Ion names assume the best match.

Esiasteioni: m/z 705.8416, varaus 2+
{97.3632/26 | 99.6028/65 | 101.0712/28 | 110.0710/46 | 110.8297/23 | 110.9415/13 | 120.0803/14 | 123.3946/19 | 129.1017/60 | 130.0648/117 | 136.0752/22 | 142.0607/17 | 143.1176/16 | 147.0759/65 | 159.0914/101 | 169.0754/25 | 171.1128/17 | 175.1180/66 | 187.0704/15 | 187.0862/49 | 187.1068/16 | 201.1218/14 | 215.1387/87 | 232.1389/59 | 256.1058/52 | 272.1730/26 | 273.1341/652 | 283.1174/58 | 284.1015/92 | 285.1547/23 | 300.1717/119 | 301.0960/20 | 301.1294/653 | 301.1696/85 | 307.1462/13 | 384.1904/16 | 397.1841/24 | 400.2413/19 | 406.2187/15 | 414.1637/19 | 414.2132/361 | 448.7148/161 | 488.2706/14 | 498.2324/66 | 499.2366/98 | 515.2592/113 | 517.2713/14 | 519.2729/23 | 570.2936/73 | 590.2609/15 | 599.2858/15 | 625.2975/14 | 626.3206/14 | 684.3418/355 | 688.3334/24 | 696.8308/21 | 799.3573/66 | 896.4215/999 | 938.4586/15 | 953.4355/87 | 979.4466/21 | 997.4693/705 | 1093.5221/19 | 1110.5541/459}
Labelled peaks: 175.1180 -> y1 +R, 232.1389 -> y2 +G, 570.2936 -> y6, 684.3418 -> y8 +GG, 896.4215 -> y10 +PD, 448.7148 -> y10++, 997.4693 -> y11 +T, 499.2366 -> y11++, 1110.5541 -> y12 +I, 301.1294 -> b2 +NW, 414.2132 -> b3 +I, 515.2592 -> b4 +T, 1093.5221 -> y12-NH3, 283.1174 -> b2-H2O, 284.1015 -> b2-NH3, 397.1841 -> b3-NH3, 498.2324 -> b4-NH3, 273.1341 -> a2, 696.8308 -> precursor-H2O++, 215.1387 -> internal-IT, 272.1730 -> internal-WI-CO, 300.1717 -> internal-WI, 159.0914 -> immonium W
Top candidate: NWITPDGGPGPSGR, probability 0.99
Modified residues: none
Chemical formula: C61H91N19O20
Calculated mass: 1409.6688 Da
Explained intensity: 81%
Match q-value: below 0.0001
Taxon: Paracoccus denitrificans
Order taken from the database: N1-W2, P5-D6, P9-S12

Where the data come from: Taxon: Paracoccus denitrificans SD1. Sample conditions: material: cells. For digestion, trypsin was used. The fragmentation method was HCD, and the measurements were made on Orbitrap Exploris 480.